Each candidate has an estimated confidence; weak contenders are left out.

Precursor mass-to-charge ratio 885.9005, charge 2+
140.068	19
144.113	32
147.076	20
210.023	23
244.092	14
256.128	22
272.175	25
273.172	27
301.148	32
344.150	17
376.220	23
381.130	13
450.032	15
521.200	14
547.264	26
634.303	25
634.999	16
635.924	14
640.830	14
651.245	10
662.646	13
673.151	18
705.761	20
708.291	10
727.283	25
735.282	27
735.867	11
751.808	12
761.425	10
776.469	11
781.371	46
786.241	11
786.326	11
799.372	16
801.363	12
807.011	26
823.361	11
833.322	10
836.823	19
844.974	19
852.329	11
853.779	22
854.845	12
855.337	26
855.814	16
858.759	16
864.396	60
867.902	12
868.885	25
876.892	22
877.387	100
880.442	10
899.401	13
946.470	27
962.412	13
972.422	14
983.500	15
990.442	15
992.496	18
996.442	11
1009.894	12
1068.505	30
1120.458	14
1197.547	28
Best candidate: K(+43.01)EDGTETSVFSGSMPR
Estimated confidence: 85%
Lower-ranked matches: anything else 15%
Modifications: carbamylation on K1; Formula: C72H115N21O29S; Theoretical neutral mass: 1769.7890 Da; Mass error: -1.5 ppm; From protein: Chromosomal protein MC1 (HFX_2934, I3R8N8); Organism: Haloferax mediterranei; Precursor neutral mass: 1769.786 Da; Order not fixed by the main ion series: K1-E2, D3-T5, T7-S8, G12-M14, P15-R16
Fragment assignments:
p-NH3 2+ 877.387
y7 781.371
b2 301.148
a1 144.113
y10 1068.505
y11 1197.547
y5 547.264
y6 634.303
y2 272.175
p-H2O 2+ 876.892
b9 990.442
b9-H2O 972.422
b10-NH3 1120.458
b7-H2O 786.326
y8 880.442

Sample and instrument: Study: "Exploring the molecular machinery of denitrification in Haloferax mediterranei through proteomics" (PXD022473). The sample was prepared from Haloferax mediterranei ATCC 33500. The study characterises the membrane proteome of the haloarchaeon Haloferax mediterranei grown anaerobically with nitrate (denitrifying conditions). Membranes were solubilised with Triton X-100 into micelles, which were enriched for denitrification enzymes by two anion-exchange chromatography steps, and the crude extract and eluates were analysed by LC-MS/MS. Enzyme: trypsin. The data were collected using CID fragmentation.